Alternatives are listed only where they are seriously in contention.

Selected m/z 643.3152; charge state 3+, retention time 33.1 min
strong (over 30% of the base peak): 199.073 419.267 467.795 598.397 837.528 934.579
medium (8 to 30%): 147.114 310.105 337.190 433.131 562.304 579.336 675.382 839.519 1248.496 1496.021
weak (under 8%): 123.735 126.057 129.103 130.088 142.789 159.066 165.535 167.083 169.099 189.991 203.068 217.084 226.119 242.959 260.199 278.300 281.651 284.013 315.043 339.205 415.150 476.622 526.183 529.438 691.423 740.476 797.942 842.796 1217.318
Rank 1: ESESESDETPPAAPQLIK
Reliability: 90%
Mods: none | Mass error: +9.3 ppm | From protein: H/ACA ribonucleoprotein complex subunit DKC1 (DKC1, O60832) | Protein positions: 450-467 | Species: Homo sapiens | Order not shown by the fragments: E1-S2, E3-T9, P14-L16
Ion assignments:
y1-H2O	129.103
y1-NH3	130.088
y1	147.114
internal-PA	169.099
b2-H2O	199.073
internal-SD	203.068
b2	217.084
internal-PQ	226.119
y2	260.199
internal-PPAA	337.190
internal-PQL	339.205
b4-H2O	415.150
y8 2+	419.267
y9 2+	467.795
internal-PPAAPQ	562.304
y5	598.397
y7	740.476
y8	837.528
y9	934.579

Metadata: This sample is of Homo sapiens origin. Digestion: trypsin. Fragmentation mode: HCD.